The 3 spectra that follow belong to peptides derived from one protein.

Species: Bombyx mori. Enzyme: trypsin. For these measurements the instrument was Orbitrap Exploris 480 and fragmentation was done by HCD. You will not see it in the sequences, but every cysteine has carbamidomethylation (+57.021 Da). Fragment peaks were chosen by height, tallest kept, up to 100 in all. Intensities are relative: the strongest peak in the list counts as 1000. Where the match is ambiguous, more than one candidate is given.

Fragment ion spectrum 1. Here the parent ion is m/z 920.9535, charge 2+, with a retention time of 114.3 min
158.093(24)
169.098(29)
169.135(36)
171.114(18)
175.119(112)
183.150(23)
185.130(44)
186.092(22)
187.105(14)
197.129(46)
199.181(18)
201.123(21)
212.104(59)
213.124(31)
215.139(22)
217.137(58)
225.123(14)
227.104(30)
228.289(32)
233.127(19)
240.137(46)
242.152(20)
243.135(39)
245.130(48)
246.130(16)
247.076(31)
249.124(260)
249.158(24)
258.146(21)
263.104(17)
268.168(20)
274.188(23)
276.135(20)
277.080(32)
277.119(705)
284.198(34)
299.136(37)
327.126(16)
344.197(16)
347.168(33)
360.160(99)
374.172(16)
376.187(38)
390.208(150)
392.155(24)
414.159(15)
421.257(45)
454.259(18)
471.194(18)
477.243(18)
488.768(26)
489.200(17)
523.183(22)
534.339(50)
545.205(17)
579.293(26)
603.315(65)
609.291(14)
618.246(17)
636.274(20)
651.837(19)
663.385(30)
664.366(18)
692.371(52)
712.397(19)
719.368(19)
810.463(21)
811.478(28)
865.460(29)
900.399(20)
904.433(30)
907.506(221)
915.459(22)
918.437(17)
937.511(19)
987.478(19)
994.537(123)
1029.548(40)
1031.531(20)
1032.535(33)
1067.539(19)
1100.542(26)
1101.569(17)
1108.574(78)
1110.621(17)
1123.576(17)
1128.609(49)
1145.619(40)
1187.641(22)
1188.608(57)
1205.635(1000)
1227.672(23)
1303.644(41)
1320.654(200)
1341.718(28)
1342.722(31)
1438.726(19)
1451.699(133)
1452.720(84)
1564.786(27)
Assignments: y1 +R = 175.119; y2 +V = 274.188; y3 +F = 421.257; y4 +I = 534.339; y5 +E = 663.385; y7 +PF = 907.506; y7 2+ = 454.259; y8 +S = 994.537; y9 +N = 1108.574; y10 +P = 1205.635; y10 2+ = 603.315; y11 +D = 1320.654; y12 +M = 1451.699; y13 +I = 1564.786; b2 +FE = 277.119; b3 +I = 390.208; b5 +MD = 636.274; y1-NH3 = 158.093; y8-H2O 2+ = 488.768; y10-NH3 = 1188.608; y11-NH3 = 1303.644; y11-H2O 2+ = 651.837; a2 = 249.124; PN internal = 212.104; EI-CO internal = 215.139; IM-CO internal = 217.137; EI-H2O internal = 225.123; EI internal = 243.135; IM internal = 245.130; MD internal = 247.076; PNS internal = 299.136; IMD internal = 360.160; PFE internal = 374.172; EIMD internal = 489.200
Candidate: FEIMDPNSPFEIFVR (confidence 99%)

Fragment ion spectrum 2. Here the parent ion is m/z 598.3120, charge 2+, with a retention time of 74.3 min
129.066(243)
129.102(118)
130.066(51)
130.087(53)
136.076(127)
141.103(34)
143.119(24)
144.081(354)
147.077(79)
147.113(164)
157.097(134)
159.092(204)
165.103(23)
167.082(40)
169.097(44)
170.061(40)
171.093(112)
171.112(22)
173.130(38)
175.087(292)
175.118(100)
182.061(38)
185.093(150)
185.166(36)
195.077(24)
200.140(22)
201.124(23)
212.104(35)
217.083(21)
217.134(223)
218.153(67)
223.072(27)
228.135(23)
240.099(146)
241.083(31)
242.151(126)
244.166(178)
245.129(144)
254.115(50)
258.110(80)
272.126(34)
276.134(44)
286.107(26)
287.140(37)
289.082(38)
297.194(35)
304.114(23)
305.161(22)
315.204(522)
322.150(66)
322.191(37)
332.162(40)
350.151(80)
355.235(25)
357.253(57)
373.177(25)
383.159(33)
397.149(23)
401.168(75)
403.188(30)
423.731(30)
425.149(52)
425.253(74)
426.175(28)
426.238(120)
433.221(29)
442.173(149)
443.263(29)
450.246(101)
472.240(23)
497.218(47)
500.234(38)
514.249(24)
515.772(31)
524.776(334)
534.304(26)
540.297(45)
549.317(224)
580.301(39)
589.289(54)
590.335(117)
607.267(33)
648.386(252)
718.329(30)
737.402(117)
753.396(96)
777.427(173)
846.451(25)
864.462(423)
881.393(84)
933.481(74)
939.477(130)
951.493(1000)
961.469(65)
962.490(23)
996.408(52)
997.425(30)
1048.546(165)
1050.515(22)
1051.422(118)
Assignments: y1 +R = 175.118; y2 +F = 322.191; y3 +Q = 450.246; y4 +V = 549.317; y5 +V = 648.386; y6 +E = 777.427; y7 +S = 864.462; y8 +S = 951.493; y9 +P = 1048.546; y9 2+ = 524.776; b2 +FP = 245.129; b3 +S = 332.162; y2-NH3 = 305.161; y3-NH3 = 433.221; y7-H2O = 846.451; y7-H2O 2+ = 423.731; y8-H2O = 933.481; y9-H2O 2+ = 515.772; a2 = 217.134; PSS-H2O internal = 254.115; PSS internal = 272.126; SSE-H2O internal = 286.107; SSE internal = 304.114; PSSE internal = 401.168; PSSEV internal = 500.234
Candidate: FPSSEVVQFR (confidence 99%)

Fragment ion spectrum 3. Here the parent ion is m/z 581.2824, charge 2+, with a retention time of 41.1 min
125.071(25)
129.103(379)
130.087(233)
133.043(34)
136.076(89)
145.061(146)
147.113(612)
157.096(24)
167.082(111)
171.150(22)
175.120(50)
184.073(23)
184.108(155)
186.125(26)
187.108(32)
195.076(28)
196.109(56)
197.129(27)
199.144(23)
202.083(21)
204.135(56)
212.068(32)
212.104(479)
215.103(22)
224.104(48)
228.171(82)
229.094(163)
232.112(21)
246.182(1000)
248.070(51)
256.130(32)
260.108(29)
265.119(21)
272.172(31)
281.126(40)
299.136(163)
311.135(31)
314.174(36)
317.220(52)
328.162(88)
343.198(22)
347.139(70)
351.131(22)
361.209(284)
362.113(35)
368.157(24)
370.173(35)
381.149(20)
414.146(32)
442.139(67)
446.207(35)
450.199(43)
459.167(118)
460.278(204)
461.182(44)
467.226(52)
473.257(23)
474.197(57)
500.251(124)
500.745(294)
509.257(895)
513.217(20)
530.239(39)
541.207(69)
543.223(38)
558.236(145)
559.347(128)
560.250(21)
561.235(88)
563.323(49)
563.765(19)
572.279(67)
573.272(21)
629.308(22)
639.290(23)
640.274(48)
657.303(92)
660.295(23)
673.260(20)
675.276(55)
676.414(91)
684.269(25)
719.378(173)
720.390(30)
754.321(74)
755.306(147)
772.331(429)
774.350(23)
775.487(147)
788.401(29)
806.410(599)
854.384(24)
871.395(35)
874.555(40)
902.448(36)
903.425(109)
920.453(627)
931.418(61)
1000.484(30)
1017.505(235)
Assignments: y1 +K = 147.113; y2 +V = 246.182; y3 +D = 361.209; y4 +V = 460.278; y5 +V = 559.347; y6 +C = 719.378; y7 +S = 806.410; y8 +N = 920.453; y9 +P = 1017.505; y9 2+ = 509.257; b2 +GS = 145.061; y1-H2O = 129.103; y1-NH3 = 130.087; y2-H2O = 228.171; y3-H2O = 343.198; y7-H2O = 788.401; y8-H2O = 902.448; y8-NH3 = 903.425; y9-NH3 = 1000.484; y9-H2O 2+ = 500.251; y9-NH3 2+ = 500.745; b3-H2O = 224.104; prec-H2O 2+ = 572.279; VV-CO internal = 171.150; NS-H2O internal = 184.073; PN-CO internal = 184.108; VD-CO internal = 187.108; VV internal = 199.144; NS internal = 202.083; PN internal = 212.104; VD internal = 215.103; CV-CO internal = 232.112; SC internal = 248.070; CV internal = 260.108; SPN-H2O internal = 281.126; SPN internal = 299.136; VVD internal = 314.174; SCV internal = 347.139; NSC internal = 362.113; SCVV internal = 446.207; PNSC internal = 459.167; NSCV internal = 461.182; PNSCV internal = 558.236; PNSCVV internal = 657.303; imm(C(cam)) = 133.043
Candidate: GSPNSCVVDVK (confidence 99%)

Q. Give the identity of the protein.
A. Uncharacterized protein (A0A8R2AQ50).

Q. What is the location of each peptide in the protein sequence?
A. GSPNSCVVDVK (410-420), FEIMDPNSPFEIFVR (532-546), FPSSEVVQFR (596-605).

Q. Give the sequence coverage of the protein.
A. 5% coverage, from 36 of 751 residues.